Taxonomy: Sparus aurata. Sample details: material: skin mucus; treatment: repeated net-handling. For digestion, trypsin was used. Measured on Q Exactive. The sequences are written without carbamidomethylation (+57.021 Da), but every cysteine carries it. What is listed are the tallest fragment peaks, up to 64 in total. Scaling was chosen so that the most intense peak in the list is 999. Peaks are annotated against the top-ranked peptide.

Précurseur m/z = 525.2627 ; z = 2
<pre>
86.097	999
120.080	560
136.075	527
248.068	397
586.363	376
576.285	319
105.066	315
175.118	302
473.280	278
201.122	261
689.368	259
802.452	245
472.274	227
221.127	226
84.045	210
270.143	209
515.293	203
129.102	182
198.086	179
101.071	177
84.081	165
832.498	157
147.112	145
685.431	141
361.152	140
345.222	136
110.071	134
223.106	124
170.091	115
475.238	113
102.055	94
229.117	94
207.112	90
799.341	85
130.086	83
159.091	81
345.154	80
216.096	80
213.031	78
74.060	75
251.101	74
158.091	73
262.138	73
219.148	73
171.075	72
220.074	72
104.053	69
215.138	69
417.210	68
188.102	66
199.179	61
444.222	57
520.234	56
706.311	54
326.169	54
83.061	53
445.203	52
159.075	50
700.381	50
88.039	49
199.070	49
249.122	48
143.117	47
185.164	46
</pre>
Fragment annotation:
y1: 175.118
y4: 475.238
y5: 576.285
y6: 689.368
y7: 802.452
b2: 248.068
b3: 361.152
y1-NH3: 158.091
a2: 220.074
int TGW: 345.154
T immonium: 74.060
L/I immonium: 86.097
W immonium: 159.091
Likeliest peptide: SCLITGWGR (very strong)
Modifications: only the fixed ones
Precursor error: -1.5 ppm
Bond coverage: 5 of 8
From protein: trypsin (si:ch211-212d10.1, A0A671UG77)
Protein positions: 193-201
Organism: Sparus aurata
Neutral mass: 1048.511 Da
Stretches of unproven order: S1-C2, G6-G8
Probable co-eluting peptide: QSFVIQGLR, 2+, precursor 524.30. Ions: b2 216.096, y3 345.222, y4 473.280, y5 586.363, y6 685.431, y7 832.498